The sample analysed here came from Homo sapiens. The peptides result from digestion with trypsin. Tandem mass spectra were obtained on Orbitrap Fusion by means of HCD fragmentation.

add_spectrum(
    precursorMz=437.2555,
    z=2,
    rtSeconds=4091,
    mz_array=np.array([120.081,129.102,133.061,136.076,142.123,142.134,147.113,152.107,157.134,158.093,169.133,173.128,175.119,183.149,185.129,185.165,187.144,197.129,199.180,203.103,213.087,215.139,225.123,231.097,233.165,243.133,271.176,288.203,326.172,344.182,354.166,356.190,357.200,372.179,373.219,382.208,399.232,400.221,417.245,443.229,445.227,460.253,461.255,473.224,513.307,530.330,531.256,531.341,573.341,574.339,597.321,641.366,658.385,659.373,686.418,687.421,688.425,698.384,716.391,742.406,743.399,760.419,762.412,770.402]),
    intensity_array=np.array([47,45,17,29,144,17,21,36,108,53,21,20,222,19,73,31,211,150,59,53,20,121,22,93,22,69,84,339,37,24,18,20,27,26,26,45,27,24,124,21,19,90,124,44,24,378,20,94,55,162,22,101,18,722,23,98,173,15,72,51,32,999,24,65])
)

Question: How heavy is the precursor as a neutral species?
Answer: Subtract 1.00728 from the m/z and multiply the result by 2: 872.496 Da.

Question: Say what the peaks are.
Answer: 158.093 [y1-17] | 175.119 [y1] | 187.144 [a2] | 197.129 [b2-18] | 203.103 [int. TE-28] | 213.087 [int. TE-18] | 215.139 [b2] | 225.123 [int. EI-18] | 231.097 [int. TE] | 243.133 [int. EI] | 271.176 [y2-17] | 288.203 [y2] | 326.172 [b3-18] | 344.182 [b3] | 354.166 [int. EIE-18] | 372.179 [int. EIE] | 399.232 [y3-18] | 400.221 [y3-17] | 417.245 [y3] | 473.224 [int. TEIE] | 513.307 [y4-17] | 530.330 [y4] | 641.366 [y5-18] | 659.373 [y5] | 742.406 [y6-18] | 743.399 [y6-17] | 760.419 [y6]

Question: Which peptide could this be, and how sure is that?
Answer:
1. ITEIELR (99%)

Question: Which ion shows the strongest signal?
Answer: The annotation at m/z 760.419 is y6, which stands for the last 6 residues (TEIELR), charge 1+.

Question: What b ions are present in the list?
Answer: b2 and b3.

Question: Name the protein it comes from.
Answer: Cleavage and polyadenylation specificity factor subunit 2 (CPSF2, Q9P2I0), residues 376 to 382.